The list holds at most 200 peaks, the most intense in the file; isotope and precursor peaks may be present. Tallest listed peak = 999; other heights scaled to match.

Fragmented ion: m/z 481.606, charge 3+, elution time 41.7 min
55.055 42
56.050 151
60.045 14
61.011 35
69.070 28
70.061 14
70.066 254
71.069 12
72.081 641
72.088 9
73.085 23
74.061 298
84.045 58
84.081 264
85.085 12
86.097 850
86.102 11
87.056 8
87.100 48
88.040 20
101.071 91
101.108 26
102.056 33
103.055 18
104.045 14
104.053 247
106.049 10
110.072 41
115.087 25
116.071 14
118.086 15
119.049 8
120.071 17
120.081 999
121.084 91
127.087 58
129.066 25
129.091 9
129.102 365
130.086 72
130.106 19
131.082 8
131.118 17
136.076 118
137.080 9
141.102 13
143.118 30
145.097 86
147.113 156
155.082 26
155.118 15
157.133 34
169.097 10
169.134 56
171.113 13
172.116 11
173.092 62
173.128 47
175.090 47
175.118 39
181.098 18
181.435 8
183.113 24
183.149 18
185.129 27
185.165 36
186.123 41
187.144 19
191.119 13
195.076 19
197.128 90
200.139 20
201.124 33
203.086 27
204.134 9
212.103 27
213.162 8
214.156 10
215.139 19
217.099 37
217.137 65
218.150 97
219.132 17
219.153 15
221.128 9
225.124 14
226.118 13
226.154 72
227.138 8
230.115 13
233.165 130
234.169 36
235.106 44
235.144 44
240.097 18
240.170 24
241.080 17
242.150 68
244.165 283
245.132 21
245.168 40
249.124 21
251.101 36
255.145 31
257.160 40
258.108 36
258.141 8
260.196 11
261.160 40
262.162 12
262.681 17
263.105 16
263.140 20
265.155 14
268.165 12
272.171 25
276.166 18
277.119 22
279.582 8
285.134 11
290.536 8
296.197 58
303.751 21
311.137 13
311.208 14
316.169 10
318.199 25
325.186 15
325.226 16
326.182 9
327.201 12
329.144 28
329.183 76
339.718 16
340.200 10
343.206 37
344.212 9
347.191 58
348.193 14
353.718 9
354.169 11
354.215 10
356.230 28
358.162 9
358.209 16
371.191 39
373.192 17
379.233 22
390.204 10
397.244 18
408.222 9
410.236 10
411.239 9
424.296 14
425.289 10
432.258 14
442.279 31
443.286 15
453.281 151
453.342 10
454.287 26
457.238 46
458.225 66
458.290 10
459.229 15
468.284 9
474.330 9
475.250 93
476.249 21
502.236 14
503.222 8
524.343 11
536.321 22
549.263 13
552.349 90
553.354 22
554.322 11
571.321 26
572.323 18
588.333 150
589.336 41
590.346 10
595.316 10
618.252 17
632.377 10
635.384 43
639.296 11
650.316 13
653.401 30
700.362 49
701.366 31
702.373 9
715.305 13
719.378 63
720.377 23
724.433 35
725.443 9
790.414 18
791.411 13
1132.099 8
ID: AGKPVVTAMLQEAK - 99%
Chemical formula: C63H111N17O19S
Theoretical neutral mass: 1441.7963 Da
Intensity explained: 70%
Bonds covered: 12 of 13
Interpreted peaks: 70.07 = imm P; 71.07 = imm P iso1; 72.08 = imm V; 73.09 = imm V iso1; 74.06 = y1++; 84.05 = imm E-H2O; 84.08 = imm K-NH3; 85.09 = imm K-NH3 iso1; 86.10 = imm L/I; 87.10 = imm L/I iso1; 101.07 = a2+; 101.11 = imm K; 102.06 = imm E; 104.05 = imm M; 120.08 = b3-H2O++; 129.07 = b2+; 129.10 = y1-H2O+; 130.09 = y1-NH3+; 130.11 = y1-H2O+ iso1; 145.10 = int. TA-CO; 147.11 = y1+; 155.08 = int. TA-H2O; 169.10 = b4-NH3++; 169.13 = int. PV-CO; 173.09 = int. TA; 175.09 = int. AM-CO; 186.12 = int. GK; 197.13 = int. PV; 200.14 = y2-H2O+; 201.12 = y2-NH3+; 203.09 = int. AM; 214.16 = int. LQ-CO; 217.14 = int. ML-CO; 218.15 = y2+; 219.15 = y2+ iso1; 226.15 = int. KP; 230.12 = int. QE-CO; 240.10 = int. QE-H2O; 242.15 = int. LQ; 245.13 = int. ML; 257.16 = b3+; 258.11 = int. QE; 268.17 = b6-NH3++; 296.20 = int. PVV; 311.14 = int. QEA-H2O; 316.17 = int. AML; 318.20 = b7-H2O++; 325.23 = int. KPV; 327.20 = b7++; 329.14 = int. QEA; 329.18 = y3-H2O+; 347.19 = y3+; 348.19 = y3+ iso1; 353.72 = b8-H2O++; 354.22 = b4+; 371.19 = int. LQE; 373.19 = int. MLQ; 397.24 = int. PVVT; 425.29 = a5+; 453.28 = b5+; 454.29 = b5+ iso1; 457.24 = y4-H2O+; 458.23 = y4-NH3+; 459.23 = y4-NH3+ iso1; 468.28 = int. PVVTA; 475.25 = y4+; 476.25 = y4+ iso1; 502.24 = int. MLQE; 552.35 = b6+; 553.35 = b6+ iso1; 588.33 = y5+; 589.34 = y5+ iso1; 635.38 = b7-H2O+; 653.40 = b7+; 719.38 = y6+; 720.38 = y6+ iso1; 724.43 = b8+; 725.44 = b8+ iso1; 790.41 = y7+; 791.41 = y7+ iso1
Another precursor seems to contribute: LFEEVAPR (2+), giving 175.12 = y1+; 261.16 = b2+; 272.17 = y2+; 343.21 = y3+; 390.20 = b3+; 442.28 = y4+; 571.32 = y5+; 700.36 = y6+

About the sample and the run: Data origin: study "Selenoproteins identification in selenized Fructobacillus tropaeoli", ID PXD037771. The sample under study is from Fructobacillus tropaeoli. Sample details: strain: CRL 2034; material: cell-free extract; medium: MRSf; time: 24 h growth; extract: size-exclusion chromatography selenium peak fraction, trypsin digest. Peptides were generated by digestion with trypsin. Instrument: Q Exactive HF (fragmentation by HCD).